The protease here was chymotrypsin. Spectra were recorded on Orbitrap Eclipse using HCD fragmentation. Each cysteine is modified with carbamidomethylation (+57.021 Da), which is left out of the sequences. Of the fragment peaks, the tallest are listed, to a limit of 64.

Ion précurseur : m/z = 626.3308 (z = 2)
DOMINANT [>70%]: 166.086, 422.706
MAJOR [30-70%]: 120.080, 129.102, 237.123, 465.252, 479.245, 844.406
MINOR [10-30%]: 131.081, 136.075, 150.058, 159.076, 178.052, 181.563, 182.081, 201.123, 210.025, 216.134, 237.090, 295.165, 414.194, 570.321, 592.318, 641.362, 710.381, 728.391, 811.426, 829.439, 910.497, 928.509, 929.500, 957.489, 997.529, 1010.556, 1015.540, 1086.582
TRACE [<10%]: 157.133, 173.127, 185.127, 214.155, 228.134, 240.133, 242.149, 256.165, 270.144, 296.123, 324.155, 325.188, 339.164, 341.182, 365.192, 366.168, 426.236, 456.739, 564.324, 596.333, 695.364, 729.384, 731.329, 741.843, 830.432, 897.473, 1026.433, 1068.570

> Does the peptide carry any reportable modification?
No reportable modification.

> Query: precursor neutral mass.
1250.647 Da, obtained as 2 × (m/z − 1.00728).

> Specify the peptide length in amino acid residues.
The peptide has 13 residues.

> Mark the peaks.
y1 at 166.086; y2 at 237.123; y3 at 324.155; b2 at 216.134; b6 at 570.321; b7 at 641.362; b8 at 728.391; b9 at 829.439; b10 at 928.509; b11 at 1015.540; b12 at 1086.582; b8-H2O at 710.381; b9-H2O at 811.426; b10-H2O at 910.497; b11-H2O at 997.529; b12-H2O at 1068.570; internal-GPVA at 325.188; imm. F at 120.080

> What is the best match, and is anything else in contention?
SKTGPVASTVSAF, probability 99%

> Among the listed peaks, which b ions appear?
b2, b6, b7, b8, b9, b10, b11 and b12.